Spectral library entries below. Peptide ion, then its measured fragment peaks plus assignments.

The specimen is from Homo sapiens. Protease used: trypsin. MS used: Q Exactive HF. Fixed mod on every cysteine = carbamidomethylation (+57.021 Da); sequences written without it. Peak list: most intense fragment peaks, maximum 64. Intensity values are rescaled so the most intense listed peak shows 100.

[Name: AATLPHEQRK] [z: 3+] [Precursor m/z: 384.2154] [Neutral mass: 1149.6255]
101.071 (9) "imm(Q)";
103.139 (4);
107.458 (4);
110.072 (40) "imm(H)";
115.087 (30) "a2";
129.102 (61) "y1-H2O";
130.087 (7) "y1-NH3";
136.076 (20);
143.082 (8) "b2";
147.113 (32) "y1";
175.119 (28);
187.145 (18);
209.092 (4);
210.123 (6);
211.959 (4);
226.119 (5) "b3-H2O";
227.103 (7);
235.119 (10);
244.128 (15) "b3";
251.151 (4);
252.463 (4);
263.167 (100);
272.173 (20);
333.671 (18);
334.821 (5);
349.192 (23) "y5++";
357.678 (5);
366.189 (20);
369.765 (4);
375.188 (5);
397.717 (41) "y6++";
431.276 (6) "y3";
480.195 (21);
529.277 (6);
560.314 (8) "y4";
608.622 (4);
697.372 (4) "y5";
745.275 (4);
794.422 (17) "y6";
795.437 (4)
P(correct): 0.99

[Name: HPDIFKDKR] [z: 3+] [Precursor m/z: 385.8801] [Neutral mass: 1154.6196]
110.072 (100) "imm(H)";
112.087 (2) "imm(R-NH3)";
120.081 (21) "imm(F)";
129.102 (31);
133.043 (11);
138.066 (1);
158.092 (4) "y1-NH3";
175.119 (37) "y1";
185.091 (4) "internal PD-CO";
201.124 (2);
213.087 (18) "internal PD";
225.099 (2);
225.129 (9);
233.165 (1);
234.135 (4);
235.119 (6) "b2";
236.067 (1);
239.125 (2);
247.639 (2);
253.093 (7);
265.157 (2) "y4-NH3++";
273.671 (2) "y4++";
274.188 (9);
275.081 (2);
276.171 (2) "internal FK";
286.188 (2) "y2-NH3";
303.175 (2);
303.214 (49) "y2";
313.659 (2);
326.171 (9) "internal PDI";
332.135 (12) "b3-H2O";
347.206 (4) "y5++";
350.145 (5) "b3";
366.177 (5);
376.160 (3);
379.863 (2);
383.203 (2);
399.705 (16);
403.748 (2) "y6++";
418.242 (14) "y3";
418.704 (2) "b7-NH3++";
439.704 (1);
448.211 (2);
449.252 (2);
457.217 (8);
461.260 (2) "y7++";
463.232 (9) "b4";
471.305 (2);
484.289 (2);
494.268 (2);
501.315 (13);
504.759 (2);
505.249 (2);
509.791 (10) "y8++";
512.286 (2);
513.761 (6);
546.337 (9) "y4";
661.345 (20);
693.408 (12) "y5";
694.401 (2);
698.350 (1);
798.407 (2);
806.484 (5) "y6";
921.508 (6) "y7"
P(correct): 0.99